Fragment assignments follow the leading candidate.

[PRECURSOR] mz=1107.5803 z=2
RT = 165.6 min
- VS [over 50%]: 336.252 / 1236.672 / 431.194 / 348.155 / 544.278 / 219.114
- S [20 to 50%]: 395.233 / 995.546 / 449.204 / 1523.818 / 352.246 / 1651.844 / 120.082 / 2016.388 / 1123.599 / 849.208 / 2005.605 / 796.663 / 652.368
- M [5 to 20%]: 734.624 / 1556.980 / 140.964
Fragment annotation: y3 +FTK 395.233; y6 +SGL 652.368; y9 +TIE 995.546; y10 +Q 1123.599; y11 +I 1236.672; y14 +SSI 1523.818; b2 +FA 219.114; b3 +E 348.155; b4 +T 449.204; b4-H2O 431.194; b5-H2O 544.278; immonium F 120.082
Call: FAETIESSIIQTIESGLFTK
Probability correct: 90%
Elemental formula: C100H160N22O34
Calculated mass: 2213.1467 Da
Precursor error: -0.3 ppm
Explained intensity: 65%
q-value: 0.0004
From protein: Isocitrate dehydrogenase [NADP] (GSPATT00005218001, A0BPK2)
Order not fixed by the main ion series: F1-A2, I5-E6, S7-I9, T12-E14, S15-L17, F18-K20

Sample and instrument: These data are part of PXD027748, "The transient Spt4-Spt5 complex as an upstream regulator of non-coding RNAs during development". organism=Paramecium tetraurelia. Proteins were digested with trypsin. Mass spectrometer: Q Exactive.